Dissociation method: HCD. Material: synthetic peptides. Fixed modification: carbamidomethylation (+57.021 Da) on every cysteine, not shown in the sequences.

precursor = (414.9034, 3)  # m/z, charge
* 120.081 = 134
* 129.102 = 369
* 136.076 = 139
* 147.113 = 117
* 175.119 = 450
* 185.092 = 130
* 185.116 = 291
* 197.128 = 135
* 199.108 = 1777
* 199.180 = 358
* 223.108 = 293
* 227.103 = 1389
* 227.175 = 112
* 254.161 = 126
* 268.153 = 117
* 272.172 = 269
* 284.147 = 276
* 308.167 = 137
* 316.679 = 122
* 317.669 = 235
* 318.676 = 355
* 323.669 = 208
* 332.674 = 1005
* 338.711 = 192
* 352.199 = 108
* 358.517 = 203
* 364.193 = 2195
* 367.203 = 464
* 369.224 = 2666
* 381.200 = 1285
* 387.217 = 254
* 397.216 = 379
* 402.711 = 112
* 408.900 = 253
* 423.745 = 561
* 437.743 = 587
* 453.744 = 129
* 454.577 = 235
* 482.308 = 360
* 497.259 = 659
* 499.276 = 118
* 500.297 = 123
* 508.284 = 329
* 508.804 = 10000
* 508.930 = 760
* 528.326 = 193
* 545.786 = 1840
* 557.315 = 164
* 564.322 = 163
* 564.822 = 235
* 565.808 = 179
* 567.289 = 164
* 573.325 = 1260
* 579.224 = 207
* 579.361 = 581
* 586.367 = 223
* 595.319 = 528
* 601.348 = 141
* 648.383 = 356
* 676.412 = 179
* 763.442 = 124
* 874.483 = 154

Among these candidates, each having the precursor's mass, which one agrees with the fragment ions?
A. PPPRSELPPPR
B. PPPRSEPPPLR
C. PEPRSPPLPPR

Answer: C
b and y ion matches: 10 for A, 7 for B and 18 for C.

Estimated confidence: secure
Assigned peaks: y9 2+ 508.804, y3 369.224, a2 199.108, b2 227.103, b7 2+ 381.200, y10 2+ 573.325, b6 2+ 332.674, b8 2+ 437.743, y5 579.361, y1 175.119, y4 482.308, int(PRSPPL) 648.383, y3 2+ 185.116, b5 2+ 284.147, y2 272.172, precursor-H2O 3+ 408.900, b6-H2O 2+ 323.669, y6 2+ 338.711, y6 676.412, b5 567.289, y10-H2O 2+ 564.322, b8 874.483, int(SP) 185.092, y2-H2O 254.161, y7 763.442, y3-NH3 352.199